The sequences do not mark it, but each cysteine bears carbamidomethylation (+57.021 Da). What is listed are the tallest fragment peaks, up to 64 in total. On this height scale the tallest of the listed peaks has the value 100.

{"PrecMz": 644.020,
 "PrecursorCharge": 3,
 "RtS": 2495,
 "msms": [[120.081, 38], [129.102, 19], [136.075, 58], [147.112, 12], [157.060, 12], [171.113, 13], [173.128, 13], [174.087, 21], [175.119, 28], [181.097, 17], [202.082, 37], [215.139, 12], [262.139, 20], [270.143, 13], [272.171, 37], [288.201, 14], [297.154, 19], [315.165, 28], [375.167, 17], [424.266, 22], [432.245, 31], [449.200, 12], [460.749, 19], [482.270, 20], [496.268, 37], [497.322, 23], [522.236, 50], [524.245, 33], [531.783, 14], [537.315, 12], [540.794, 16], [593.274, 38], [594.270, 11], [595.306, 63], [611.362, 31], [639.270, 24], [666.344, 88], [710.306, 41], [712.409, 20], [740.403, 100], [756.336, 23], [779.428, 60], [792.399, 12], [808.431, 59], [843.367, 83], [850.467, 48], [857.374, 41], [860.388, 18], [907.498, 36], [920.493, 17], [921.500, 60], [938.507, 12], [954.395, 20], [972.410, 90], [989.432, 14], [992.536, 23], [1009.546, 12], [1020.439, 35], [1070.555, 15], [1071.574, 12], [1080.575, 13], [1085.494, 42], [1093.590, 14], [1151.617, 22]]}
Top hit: LRIIN[Deamidated]EPTAAAIAYGLDK
Probability: 0.85
Other candidates: LRIINEPTAAAIAYGLDK via the M+1 peak - 0.05
A deamidated peptide is hard to tell from a heavier isotope of the unmodified one.
Modified residues: deamidation on N5; Theoretical neutral mass: 1929.0571 Da; Explained intensity: 29%; Bonds covered: 10 of 17; Measured neutral mass: 1929.038 Da
Fragment annotation for the leading candidate:
- 129.102: y1-H2O
- 136.075: immonium Y
- 147.112: y1
- 262.139: y2
- 270.143: int. PTA
- 315.165: int. TAAA
- 432.245: y4
- 449.200: int. YGLD
- 595.306: y5
- 666.344: y6
- 779.428: y7
- 850.467: y8
- 921.500: y9
- 992.536: y10
- 1093.590: y11

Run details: Origin (species): Homo sapiens. Which fragmentation method? HCD.